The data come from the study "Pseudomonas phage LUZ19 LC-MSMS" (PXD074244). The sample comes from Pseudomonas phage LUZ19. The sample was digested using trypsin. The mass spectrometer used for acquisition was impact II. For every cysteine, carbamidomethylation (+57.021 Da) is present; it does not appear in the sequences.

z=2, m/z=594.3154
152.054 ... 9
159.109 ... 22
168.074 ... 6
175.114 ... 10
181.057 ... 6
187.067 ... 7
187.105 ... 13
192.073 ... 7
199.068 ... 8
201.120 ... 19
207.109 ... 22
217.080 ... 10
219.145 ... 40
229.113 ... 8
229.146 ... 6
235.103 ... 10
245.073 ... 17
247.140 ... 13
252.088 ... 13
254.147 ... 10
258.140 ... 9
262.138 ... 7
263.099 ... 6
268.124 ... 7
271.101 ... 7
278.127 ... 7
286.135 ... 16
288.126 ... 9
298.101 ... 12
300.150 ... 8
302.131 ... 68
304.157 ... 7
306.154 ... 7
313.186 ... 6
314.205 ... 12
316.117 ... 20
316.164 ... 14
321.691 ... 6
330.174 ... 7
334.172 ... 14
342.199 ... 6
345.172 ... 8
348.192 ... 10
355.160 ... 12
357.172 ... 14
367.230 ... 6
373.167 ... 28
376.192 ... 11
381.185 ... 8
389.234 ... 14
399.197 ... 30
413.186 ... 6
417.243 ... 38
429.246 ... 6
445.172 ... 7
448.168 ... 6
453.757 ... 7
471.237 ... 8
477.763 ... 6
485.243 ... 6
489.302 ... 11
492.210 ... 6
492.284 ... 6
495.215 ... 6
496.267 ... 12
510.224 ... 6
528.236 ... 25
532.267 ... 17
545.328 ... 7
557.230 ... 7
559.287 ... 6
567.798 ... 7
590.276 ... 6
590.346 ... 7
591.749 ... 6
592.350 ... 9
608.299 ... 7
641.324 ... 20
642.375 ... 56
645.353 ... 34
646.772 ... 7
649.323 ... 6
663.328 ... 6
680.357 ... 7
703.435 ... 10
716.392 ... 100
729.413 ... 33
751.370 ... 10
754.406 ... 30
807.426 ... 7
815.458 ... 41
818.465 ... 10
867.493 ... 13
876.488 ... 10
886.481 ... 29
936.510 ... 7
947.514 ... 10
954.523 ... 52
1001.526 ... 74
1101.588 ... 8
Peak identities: 175.114 y1 +R | 304.157 y2 +E | 417.243 y3 +I | 532.267 y4 +D | 645.353 y5 +L | 716.392 y6 +A | 815.458 y7 +V | 886.481 y8 +A | 1001.526 y9 +D | 187.105 b2 +SV | 302.131 b3 +D | 373.167 b4 +A | 355.160 b4-18 | 159.109 a2 | 345.172 a4 | 286.135 internal VDA | 342.199 internal LDI | 357.172 internal DAVA | 471.237 internal LDIE
Rank 1: SVDAVALDIER
How sure: almost certain, 99%
Modified residues: none
Molecular formula: C50H86N14O19
Backbone bonds with an ion: 9 of 10
Protein match: Internal virion protein (gp35, A9J7C2)
Observed mass: 1186.616 Da
Cleavage: one end was not made by the enzyme
Order not fixed by the main ion series: S1-V2